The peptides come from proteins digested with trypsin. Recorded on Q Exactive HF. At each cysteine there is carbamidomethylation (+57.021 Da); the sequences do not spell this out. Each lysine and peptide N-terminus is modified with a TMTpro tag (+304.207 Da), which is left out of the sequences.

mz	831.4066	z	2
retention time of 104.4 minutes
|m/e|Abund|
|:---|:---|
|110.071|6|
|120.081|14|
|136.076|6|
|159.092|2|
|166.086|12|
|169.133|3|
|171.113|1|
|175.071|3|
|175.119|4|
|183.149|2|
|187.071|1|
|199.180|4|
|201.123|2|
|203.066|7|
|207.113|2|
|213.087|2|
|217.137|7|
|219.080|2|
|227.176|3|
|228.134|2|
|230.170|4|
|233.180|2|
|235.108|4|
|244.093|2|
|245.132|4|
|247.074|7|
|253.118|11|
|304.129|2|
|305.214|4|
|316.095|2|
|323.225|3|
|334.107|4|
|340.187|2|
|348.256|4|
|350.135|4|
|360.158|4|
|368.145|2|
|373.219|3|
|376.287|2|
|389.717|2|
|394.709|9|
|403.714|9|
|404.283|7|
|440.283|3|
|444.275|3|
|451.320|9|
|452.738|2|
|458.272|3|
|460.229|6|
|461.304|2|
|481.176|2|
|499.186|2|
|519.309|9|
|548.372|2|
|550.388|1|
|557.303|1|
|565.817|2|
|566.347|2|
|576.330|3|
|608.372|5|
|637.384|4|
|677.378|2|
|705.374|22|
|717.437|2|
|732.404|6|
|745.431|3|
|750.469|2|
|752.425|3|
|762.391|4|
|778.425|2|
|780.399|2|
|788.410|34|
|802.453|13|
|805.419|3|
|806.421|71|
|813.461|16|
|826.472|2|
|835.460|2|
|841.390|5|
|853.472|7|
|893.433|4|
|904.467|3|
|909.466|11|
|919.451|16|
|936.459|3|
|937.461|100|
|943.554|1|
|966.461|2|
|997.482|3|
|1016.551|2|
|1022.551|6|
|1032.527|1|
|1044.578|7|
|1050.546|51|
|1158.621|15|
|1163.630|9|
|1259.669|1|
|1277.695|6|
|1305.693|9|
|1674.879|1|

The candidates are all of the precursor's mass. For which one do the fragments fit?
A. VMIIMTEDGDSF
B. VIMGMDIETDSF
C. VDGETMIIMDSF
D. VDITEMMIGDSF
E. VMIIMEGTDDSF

C
Match counts for b and y ions: 4 for A, 4 for B, 12 for C, 5 for D and 4 for E.

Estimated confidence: 99%
What each peak is: 166.09 (y1) | 253.12 (y2) | 368.15 (y3) | 499.19 (y4) | 404.28 (b1) | 519.31 (b2) | 576.33 (b3) | 705.37 (b4) | 806.42 (b5) | 937.46 (b6) | 1050.55 (b7) | 1163.63 (b8) | 235.11 (y2-H2O) | 350.14 (y3-H2O) | 481.18 (y4-H2O) | 788.41 (b5-H2O) | 919.45 (b6-H2O) | 1032.53 (b7-H2O) | 376.29 (a1) | 677.38 (a4) | 778.43 (a5) | 909.47 (a6) | 1022.55 (a7) | 175.07 (int(DS-CO)) | 187.07 (int(GE)) | 199.18 (int(II-CO)) | 203.07 (int(DS)) | 217.14 (int(MI-CO)) | 219.08 (int(MD-CO)) | 227.18 (int(II)) | 245.13 (int(MI)) | 247.07 (int(MD)) | 316.10 (int(MDS-H2O)) | 334.11 (int(MDS)) | 360.16 (int(IMD)) | 120.08 (imm. F) | 305.21 (whole tag)